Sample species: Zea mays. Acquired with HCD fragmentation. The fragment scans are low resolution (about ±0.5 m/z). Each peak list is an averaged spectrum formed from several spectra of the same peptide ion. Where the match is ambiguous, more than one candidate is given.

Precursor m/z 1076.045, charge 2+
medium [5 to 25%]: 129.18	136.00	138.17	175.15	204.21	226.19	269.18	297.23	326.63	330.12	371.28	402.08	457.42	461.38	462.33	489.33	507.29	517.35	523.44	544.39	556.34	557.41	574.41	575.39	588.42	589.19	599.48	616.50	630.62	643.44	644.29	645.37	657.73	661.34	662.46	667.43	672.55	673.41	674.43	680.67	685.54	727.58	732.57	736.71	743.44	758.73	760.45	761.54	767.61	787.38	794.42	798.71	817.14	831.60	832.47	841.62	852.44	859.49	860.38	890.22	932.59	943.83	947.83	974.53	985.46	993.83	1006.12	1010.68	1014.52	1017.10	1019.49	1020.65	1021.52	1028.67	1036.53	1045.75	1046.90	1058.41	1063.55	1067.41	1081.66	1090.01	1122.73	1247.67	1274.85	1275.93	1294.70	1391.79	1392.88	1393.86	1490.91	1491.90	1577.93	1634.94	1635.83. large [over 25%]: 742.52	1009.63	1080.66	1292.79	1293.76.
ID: PAGAGYGSVVPDAPNAGAHTLTK, probability 0.99
Elemental formula: C94H147N27O31
Calculated mass: 2150.0756 Da
Intensity explained: 55%
Residues whose order the peaks leave open: P1-G3, G5-Y6, P11-D12, P14-A16, G17-A18, T20-K23
Peak identities: 462.33 -> y4+ | 599.48 -> y5+ | 727.58 -> y7+ | 1009.63 -> y10+ | 1080.66 -> y11+ | 1292.79 -> y13+ | 1391.79 -> y14+ | 1490.91 -> y15+ | 1577.93 -> y16+ | 1634.94 -> y17+ | 226.19 -> b3+ | 297.23 -> b4+ | 517.35 -> b6+ | 574.41 -> b7+ | 661.34 -> b8+ | 760.45 -> b9+ | 859.49 -> b10+ | 129.18 -> y1-H2O+ | 1063.55 -> y11-NH3+ | 556.34 -> b7-H2O+ | 643.44 -> b8-H2O+ | 742.52 -> b9-H2O+ | 841.62 -> b10-H2O+ | 269.18 -> a4+ | 489.33 -> a6+ | 831.60 -> a10+ | 557.41 -> b7-H2O+ isotope | 644.29 -> b8-H2O+ isotope | 743.44 -> b9-H2O+ isotope | 761.54 -> b9+ isotope | 860.38 -> b10+ isotope | 1010.68 -> y10+ isotope | 1081.66 -> y11+ isotope | 1293.76 -> y13+ isotope | 1491.90 -> y15+ isotope | 1635.83 -> y17+ isotope